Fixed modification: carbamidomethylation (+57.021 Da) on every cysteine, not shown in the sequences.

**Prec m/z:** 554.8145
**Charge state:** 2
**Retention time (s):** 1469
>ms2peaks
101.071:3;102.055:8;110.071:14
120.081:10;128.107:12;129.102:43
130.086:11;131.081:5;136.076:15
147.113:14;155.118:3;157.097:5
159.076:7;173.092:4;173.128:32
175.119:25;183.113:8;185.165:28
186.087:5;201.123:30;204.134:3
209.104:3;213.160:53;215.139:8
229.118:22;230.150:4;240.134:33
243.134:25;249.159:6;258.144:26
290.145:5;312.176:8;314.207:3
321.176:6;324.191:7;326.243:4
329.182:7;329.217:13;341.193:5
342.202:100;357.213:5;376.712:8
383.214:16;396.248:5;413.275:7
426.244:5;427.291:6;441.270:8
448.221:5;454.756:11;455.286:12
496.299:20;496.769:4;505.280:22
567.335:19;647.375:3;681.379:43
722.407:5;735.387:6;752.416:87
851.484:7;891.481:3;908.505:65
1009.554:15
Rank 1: VTGVANALAHR 0.99
Mods: none | Elemental formula: C47H81N17O14 | Calculated monoisotopic mass: 1107.6149 Da | Error: -0.4 ppm | Matched intensity: 60% | Cleavages seen: 10 of 10 | Protein: Hemoglobin fetal subunit beta (P02081) | Protein's organism: Bos taurus | Specificity: one end was not made by the enzyme | Order not shown by the fragments: none
Assignments: 110.07 (immonium H), 129.10 (internal GV-CO), 131.08 (internal TG-CO), 157.10 (internal GV), 159.08 (internal TG), 173.13 (a2), 175.12 (y1), 183.11 (b2-H2O), 186.09 (internal AN), 201.12 (b2), 209.10 (internal AH), 230.15 (a3), 240.13 (b3-H2O), 258.14 (b3), 312.18 (y2), 329.18 (internal TGVA), 329.22 (a4), 341.19 (y6++), 357.21 (b4), 376.71 (y7++), 383.21 (y3), 426.24 (y8++), 454.76 (y9++), 496.30 (y4), 496.77 (y10-NH3++), 505.28 (y10++), 567.34 (y5), 681.38 (y6), 735.39 (y7-NH3), 752.42 (y7), 851.48 (y8), 891.48 (y9-NH3), 908.51 (y9), 1009.55 (y10)

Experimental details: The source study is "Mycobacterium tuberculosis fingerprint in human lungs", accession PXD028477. Organisms in this study: Homo sapiens and Mycobacterium tuberculosis H37Rv. The sample: material: exhaled breath condensate; extract: total protein, trypsin digest. Digestion of the proteins employed trypsin. MS used: Q Exactive HF-X.